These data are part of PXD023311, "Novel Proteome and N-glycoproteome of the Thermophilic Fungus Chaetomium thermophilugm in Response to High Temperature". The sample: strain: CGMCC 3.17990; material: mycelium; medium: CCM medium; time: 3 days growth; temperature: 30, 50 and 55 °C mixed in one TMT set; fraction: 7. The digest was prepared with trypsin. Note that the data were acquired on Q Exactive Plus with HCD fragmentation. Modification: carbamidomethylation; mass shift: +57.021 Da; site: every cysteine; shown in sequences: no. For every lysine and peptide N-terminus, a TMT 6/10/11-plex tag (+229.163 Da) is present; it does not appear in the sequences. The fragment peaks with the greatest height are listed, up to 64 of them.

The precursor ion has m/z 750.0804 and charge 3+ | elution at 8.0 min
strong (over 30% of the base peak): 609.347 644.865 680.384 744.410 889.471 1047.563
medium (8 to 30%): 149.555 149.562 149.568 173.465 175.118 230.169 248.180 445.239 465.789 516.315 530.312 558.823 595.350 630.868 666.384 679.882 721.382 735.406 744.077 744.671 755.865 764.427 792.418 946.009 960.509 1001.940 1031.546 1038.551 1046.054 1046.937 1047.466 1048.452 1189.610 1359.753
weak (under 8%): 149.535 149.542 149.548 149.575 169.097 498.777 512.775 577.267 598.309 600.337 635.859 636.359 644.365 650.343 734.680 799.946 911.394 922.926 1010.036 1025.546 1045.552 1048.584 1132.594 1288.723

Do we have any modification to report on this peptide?
No, there is none to report.

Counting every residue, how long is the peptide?
The peptide is 18 residues long.

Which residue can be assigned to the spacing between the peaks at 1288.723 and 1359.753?
It works out to 71.030, which fits alanine (A) (residue mass 71.037).

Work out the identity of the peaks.
175.118 [y1 +R] | 650.343 [y6] | 721.382 [y7 +A] | 792.418 [y8 +A] | 889.471 [y9 +P] | 445.239 [y9(2+)] | 960.509 [y10 +A] | 1031.546 [y11 +A] | 1132.594 [y12 +T] | 1189.610 [y13 +G] | 946.009 [y17(2+)] | 465.789 [b4(2+)] | 530.312 [b5(2+) +E] | 558.823 [b6(2+) +G] | 609.347 [b7(2+) +T] | 1288.723 [b8 +A] | 644.865 [b8(2+)] | 1359.753 [b9 +A] | 680.384 [b9(2+)] | 764.427 [b11(2+) +PA] | 799.946 [b12(2+) +A] | 600.337 [b7-18(2+)] | 635.859 [b8-18(2+)] | 744.077 [parent-18(3+)] | 744.410 [parent-17(3+)] | 169.097 [AP internal] | 230.169 [whole tag] | 636.359 [b8-18(2+) isotope]

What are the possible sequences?
QKTNEGTAAPAATTATTR, near certain

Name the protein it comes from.
tRNA pseudouridine(55) synthase (CTHT_0062270, G0SE35, Chaetomium thermophilum), residues 271 to 288.